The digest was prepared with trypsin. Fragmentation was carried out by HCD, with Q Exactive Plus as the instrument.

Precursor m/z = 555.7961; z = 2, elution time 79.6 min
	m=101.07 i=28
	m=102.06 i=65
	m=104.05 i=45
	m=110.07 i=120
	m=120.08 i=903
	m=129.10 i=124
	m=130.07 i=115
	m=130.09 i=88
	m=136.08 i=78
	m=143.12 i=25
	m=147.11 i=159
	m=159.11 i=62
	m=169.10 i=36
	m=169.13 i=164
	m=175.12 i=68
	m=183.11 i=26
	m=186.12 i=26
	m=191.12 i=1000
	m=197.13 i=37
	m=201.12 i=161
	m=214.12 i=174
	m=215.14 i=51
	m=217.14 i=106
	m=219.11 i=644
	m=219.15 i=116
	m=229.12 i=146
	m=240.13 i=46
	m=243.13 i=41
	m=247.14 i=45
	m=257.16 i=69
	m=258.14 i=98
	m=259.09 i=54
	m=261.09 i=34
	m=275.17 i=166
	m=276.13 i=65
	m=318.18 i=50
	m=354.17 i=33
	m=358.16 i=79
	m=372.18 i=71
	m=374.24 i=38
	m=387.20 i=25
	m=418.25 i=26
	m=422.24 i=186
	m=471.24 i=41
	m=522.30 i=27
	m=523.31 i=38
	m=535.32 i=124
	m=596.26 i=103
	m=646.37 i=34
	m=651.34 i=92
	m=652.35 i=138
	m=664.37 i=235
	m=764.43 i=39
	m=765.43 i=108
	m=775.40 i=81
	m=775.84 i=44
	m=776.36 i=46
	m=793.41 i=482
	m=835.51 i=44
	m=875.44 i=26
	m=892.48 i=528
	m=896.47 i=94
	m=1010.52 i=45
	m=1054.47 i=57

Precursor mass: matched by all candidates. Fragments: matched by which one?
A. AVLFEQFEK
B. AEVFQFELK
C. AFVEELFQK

Candidate C. Matched b and y ions: 1 for A, 2 for B and 9 for C.

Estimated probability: 99%
Matched peaks: 101.07 is immonium Q | 102.06 is immonium E | 120.08 is immonium F | 129.10 is y1-H2O | 130.09 is y1-NH3 | 147.11 is y1 | 191.12 is a2 | 201.12 is VE-CO internal | 215.14 is EL-CO internal | 219.11 is b2 | 229.12 is VE internal | 243.13 is EL internal | 247.14 is FV internal | 257.16 is y2-H2O | 258.14 is y2-NH3 | 259.09 is EE internal | 275.17 is y2 | 276.13 is FQ internal | 318.18 is b3 | 354.17 is EEL-H2O internal | 358.16 is VEE internal | 372.18 is EEL internal | 422.24 is y3 | 471.24 is VEEL internal | 535.32 is y4 | 664.37 is y5 | 775.40 is y6-H2O | 793.41 is y6 | 875.44 is y7-NH3 | 892.48 is y7